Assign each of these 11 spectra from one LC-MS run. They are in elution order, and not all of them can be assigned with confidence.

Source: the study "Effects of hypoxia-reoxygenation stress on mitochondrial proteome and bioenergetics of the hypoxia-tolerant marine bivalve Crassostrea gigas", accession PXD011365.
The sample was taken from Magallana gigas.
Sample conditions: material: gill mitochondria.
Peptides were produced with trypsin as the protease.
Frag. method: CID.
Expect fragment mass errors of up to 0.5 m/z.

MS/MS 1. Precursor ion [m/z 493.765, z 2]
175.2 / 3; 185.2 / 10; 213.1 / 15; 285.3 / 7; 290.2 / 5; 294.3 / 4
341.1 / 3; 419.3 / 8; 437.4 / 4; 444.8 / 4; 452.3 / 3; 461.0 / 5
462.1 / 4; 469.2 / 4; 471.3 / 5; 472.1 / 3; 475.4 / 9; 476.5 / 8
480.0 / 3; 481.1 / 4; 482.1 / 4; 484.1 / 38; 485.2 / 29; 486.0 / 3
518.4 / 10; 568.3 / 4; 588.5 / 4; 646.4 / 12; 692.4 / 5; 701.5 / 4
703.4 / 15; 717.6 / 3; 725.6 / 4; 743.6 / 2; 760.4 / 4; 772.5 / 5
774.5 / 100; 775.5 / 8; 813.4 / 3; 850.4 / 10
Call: IVGAQVEDR (confidence 99%)
Chemical formula: C41H71N13O15 | Theoretical neutral mass: 985.5193 Da | Bond coverage: 8 of 8 | Measured neutral mass: 985.515 Da
Matched peaks:
y1: 175.2
a2: 185.2
b2: 213.1
y2: 290.2
y3: 419.3
y8++: 437.4
b5-NH3: 452.3
b5: 469.2
y4: 518.4
b6: 568.3
y5: 646.4
y6: 717.6
y7: 774.5
y7 isotope: 775.5

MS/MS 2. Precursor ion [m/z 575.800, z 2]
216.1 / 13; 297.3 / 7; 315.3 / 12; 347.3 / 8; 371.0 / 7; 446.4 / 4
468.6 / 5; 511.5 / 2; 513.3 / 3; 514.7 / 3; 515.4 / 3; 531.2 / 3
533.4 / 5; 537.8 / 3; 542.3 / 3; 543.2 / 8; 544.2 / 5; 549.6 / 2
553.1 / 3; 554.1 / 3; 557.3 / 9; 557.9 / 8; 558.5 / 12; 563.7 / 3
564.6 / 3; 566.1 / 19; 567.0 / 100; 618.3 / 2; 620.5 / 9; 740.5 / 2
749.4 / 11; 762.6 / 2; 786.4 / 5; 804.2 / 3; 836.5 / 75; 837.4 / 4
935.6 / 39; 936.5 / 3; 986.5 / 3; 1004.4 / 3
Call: NTVSESSVTVK (confidence 99%)
Chemical formula: C47H83N13O20 | Theoretical neutral mass: 1149.5877 Da | Bond coverage: 7 of 10 | Measured neutral mass: 1149.585 Da
Matched peaks:
b2: 216.1
b3-H2O: 297.3
b3: 315.3
y3: 347.3
y4: 446.4
b5-H2O: 513.3
b5: 531.2
y5: 533.4
prec-H2O++: 567.0
b6: 618.3
y6: 620.5
y7: 749.4
b8-H2O: 786.4
y8: 836.5
y8 isotope: 837.4
y9: 935.6
y9 isotope: 936.5
b10-H2O: 986.5

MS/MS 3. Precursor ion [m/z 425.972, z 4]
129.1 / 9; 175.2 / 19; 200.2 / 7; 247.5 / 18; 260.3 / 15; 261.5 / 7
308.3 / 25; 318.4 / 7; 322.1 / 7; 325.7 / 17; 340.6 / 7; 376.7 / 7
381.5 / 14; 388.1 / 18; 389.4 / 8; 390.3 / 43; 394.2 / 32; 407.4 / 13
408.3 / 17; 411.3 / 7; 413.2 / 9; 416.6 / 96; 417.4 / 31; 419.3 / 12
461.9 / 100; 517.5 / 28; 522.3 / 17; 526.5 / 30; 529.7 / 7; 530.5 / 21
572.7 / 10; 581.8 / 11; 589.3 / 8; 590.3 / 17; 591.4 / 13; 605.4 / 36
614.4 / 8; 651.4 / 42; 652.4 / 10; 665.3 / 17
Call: VHEGVQEPATHNALAK (confidence 90%)
Chemical formula: C73H117N23O24 | Theoretical neutral mass: 1699.8642 Da | Bond coverage: 4 of 15 | Measured neutral mass: 1699.859 Da
Matched peaks:
y1-H2O: 129.1
y2-H2O: 200.2
y9+++: 308.3
b6++: 325.7
b7++: 390.3
y11+++: 394.2
y8++: 413.2
y9++: 461.9
y10-H2O++: 517.5
b5: 522.3
y10++: 526.5
y11++: 590.3

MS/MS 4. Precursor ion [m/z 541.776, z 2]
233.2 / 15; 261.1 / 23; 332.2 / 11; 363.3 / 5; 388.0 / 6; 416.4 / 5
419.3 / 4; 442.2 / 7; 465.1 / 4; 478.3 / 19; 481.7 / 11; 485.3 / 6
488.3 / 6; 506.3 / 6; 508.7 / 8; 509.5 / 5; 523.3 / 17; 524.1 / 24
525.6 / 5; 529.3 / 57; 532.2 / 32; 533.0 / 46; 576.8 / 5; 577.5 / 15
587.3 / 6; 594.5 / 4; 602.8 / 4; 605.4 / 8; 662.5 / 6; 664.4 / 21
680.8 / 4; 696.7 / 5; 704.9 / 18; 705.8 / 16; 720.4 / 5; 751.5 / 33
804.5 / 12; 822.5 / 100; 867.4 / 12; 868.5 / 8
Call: LFASSVDTSR (confidence 99%)
Chemical formula: C46H75N13O17 | Theoretical neutral mass: 1081.5404 Da | Bond coverage: 7 of 9 | Measured neutral mass: 1081.537 Da
Matched peaks:
a2: 233.2
b2: 261.1
b3: 332.2
y3: 363.3
b4: 419.3
y4: 478.3
y9++: 485.3
b5-H2O: 488.3
b5: 506.3
prec-H2O++: 533.0
b6-H2O: 587.3
b6: 605.4
y6: 664.4
b7: 720.4
y7: 751.5
y8-H2O: 804.5
y8: 822.5

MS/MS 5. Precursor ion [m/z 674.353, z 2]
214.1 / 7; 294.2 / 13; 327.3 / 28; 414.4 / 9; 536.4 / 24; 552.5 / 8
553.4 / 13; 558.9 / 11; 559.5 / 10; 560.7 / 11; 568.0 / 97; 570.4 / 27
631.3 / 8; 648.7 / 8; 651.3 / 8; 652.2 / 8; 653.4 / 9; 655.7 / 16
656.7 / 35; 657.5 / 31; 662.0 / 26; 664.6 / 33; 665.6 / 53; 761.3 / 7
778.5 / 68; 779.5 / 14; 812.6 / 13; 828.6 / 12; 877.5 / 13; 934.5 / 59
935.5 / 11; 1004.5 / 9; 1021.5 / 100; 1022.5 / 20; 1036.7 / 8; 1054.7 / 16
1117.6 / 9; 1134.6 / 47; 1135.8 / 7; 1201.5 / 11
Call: NVLSGVNQNQFK (confidence 99%)
Chemical formula: C58H94N18O19 | Theoretical neutral mass: 1346.6943 Da | Bond coverage: 7 of 11 | Measured neutral mass: 1346.691 Da
Matched peaks:
b2: 214.1
y2: 294.2
b3: 327.3
b4: 414.4
y4: 536.4
b6-H2O: 552.5
b6-NH3: 553.4
y10-H2O++: 558.9
y10++: 568.0
b6: 570.4
prec-H2O++: 665.6
y6-NH3: 761.3
y6: 778.5
y6 isotope: 779.5
b8: 812.6
y7: 877.5
y8: 934.5
y8 isotope: 935.5
y9-NH3: 1004.5
y9: 1021.5
y9 isotope: 1022.5
b10-H2O: 1036.7
b10: 1054.7
y10-NH3: 1117.6
y10: 1134.6
y10 isotope: 1135.8

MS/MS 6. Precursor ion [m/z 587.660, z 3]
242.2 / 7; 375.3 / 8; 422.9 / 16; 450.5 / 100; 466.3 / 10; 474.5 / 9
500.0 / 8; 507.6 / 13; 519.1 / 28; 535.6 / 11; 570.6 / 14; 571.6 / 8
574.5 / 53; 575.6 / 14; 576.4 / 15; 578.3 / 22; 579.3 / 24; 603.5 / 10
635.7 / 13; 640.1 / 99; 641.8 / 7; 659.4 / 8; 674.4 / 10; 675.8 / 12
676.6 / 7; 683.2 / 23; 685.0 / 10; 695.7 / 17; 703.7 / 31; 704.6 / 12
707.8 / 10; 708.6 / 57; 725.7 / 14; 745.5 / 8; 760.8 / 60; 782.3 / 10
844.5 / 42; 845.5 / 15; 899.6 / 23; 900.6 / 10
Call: QLLQIEHPGAAEVISR (confidence 99%)
Chemical formula: C77H129N23O24 | Theoretical neutral mass: 1759.9581 Da | Bond coverage: 10 of 15 | Measured neutral mass: 1759.958 Da
Matched peaks:
b2: 242.2
y3: 375.3
y9++: 450.5
b4-NH3: 466.3
y4: 474.5
b9-H2O++: 500.0
y14+++: 507.6
y10++: 519.1
y11-H2O++: 574.5
b5-H2O: 578.3
b5-NH3: 579.3
y5: 603.5
y12++: 640.1
y6: 674.4
b13-H2O++: 685.0
y13++: 703.7
y7: 745.5
y14++: 760.8
b7-H2O: 844.5
b7-H2O isotope: 845.5
y9: 899.6
y9 isotope: 900.6

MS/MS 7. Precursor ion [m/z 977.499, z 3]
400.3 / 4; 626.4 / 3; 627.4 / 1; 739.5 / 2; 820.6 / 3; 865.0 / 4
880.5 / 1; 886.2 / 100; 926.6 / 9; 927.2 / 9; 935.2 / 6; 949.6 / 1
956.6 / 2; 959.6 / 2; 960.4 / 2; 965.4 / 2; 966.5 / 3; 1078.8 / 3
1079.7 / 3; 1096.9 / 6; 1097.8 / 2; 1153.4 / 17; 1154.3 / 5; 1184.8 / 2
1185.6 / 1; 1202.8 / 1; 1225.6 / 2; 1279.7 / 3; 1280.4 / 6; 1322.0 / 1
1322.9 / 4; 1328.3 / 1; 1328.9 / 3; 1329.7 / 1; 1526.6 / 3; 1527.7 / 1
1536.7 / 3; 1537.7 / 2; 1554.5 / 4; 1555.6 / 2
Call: AGFPPGVINILPGPGSSIGQAM[Oxidation]SEHPDIR (confidence 85%)
Chemical formula: C129H204N36O40S | Theoretical neutral mass: 2929.4756 Da | Bond coverage: 6 of 28 | Measured neutral mass: 2929.475 Da
Matched peaks:
b7: 626.4
b7 isotope: 627.4
b8: 739.5
y26+++: 886.2
y18++: 926.6
b10: 966.5
b11: 1079.7
y21++: 1096.9
y22++: 1153.4
y25++: 1279.7
y14-NH3: 1526.6
y14-NH3 isotope: 1527.7

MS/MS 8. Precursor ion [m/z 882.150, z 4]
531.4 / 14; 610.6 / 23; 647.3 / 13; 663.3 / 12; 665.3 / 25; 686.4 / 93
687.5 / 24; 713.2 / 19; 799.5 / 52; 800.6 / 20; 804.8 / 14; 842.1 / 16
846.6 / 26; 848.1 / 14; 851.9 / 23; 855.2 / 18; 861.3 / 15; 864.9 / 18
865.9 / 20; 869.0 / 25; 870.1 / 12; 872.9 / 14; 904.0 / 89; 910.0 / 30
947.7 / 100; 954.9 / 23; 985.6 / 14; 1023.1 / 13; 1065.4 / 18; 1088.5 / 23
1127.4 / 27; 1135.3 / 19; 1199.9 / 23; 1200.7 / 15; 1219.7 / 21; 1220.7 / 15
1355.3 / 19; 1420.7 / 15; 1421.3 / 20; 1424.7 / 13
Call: TSSFLEPAEGLGEDSTVNM[Oxidation]DNNSESVIPQGAWK (confidence 60%)
Measured neutral mass: 3524.571 Da
Matched peaks:
b6-H2O: 647.3
b6: 665.3
y6: 686.4
y6 isotope: 687.5
y7: 799.5
y7 isotope: 800.6
y15++: 846.6
b17-H2O++: 851.9
b17++: 861.3
y9: 985.6
b26-H2O++: 1355.3
b27++: 1420.7

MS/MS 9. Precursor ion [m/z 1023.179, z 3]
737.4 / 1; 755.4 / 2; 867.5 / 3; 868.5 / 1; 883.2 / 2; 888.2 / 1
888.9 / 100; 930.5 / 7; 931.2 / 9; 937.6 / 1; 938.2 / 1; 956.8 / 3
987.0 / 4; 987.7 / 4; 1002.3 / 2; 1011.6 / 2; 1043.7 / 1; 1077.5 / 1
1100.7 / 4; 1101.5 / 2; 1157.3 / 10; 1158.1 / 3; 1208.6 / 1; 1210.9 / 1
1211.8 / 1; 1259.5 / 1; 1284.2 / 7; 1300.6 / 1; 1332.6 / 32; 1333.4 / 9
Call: EAGFPPGVINIIPGYGPTAGGAIASHM[Oxidation]DVDK (confidence 60%)
Measured neutral mass: 3066.515 Da
Matched peaks:
y27+++: 888.9
y19++: 930.5
y29+++: 956.8
y20++: 987.0
y22++: 1100.7
y23++: 1157.3
y27++: 1332.6

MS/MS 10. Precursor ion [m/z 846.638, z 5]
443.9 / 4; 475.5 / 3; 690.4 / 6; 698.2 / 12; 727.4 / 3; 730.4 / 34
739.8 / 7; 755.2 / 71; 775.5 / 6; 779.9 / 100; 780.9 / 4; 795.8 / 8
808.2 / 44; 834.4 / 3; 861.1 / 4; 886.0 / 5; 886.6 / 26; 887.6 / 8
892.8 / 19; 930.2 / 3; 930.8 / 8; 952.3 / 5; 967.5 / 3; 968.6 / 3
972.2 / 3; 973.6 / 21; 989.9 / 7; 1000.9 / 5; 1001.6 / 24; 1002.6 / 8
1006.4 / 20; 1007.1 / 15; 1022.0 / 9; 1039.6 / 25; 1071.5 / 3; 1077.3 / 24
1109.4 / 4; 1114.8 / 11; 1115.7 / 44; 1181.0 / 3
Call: ELNELKDQHSAIKLPADPDTPAYQIEVVLDPVSQEAQK (confidence 90%)
Chemical formula: C186H298N48O64 | Theoretical neutral mass: 4228.1539 Da | Bond coverage: 12 of 37 | Measured neutral mass: 4228.154 Da
Matched peaks:
y8++: 443.9
y4: 475.5
y6: 690.4
b6: 727.4
b22+++: 795.8
y8: 886.6
y8 isotope: 887.6
b24+++: 892.8
b17++: 952.3
b26+++: 973.6
y9: 1001.6
y9 isotope: 1002.6
b27+++: 1006.4
b28+++: 1039.6
b29+++: 1077.3
y10: 1114.8
y20++: 1115.7

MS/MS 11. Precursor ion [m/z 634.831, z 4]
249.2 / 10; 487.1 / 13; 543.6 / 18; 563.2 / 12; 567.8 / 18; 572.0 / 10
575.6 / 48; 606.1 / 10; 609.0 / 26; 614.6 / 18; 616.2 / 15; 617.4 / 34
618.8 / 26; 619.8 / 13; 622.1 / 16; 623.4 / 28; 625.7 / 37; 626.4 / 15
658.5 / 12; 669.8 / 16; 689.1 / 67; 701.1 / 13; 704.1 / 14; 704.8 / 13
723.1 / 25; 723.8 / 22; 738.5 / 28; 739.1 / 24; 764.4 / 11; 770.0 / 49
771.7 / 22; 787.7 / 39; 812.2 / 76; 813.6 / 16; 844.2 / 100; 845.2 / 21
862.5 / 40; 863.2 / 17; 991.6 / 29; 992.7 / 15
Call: TQKLENVTM[Oxidation]VLEFLERDEGIR (confidence 90%)
Chemical formula: C109H182N30O37S | Theoretical neutral mass: 2535.3003 Da | Bond coverage: 6 of 20 | Measured neutral mass: 2535.295 Da
Matched peaks:
y9++: 567.8
y14+++: 575.6
y10-H2O++: 623.4
y11++: 689.1
y12++: 738.5
y19+++: 770.0
y13++: 812.2
b7: 813.6
y14++: 862.5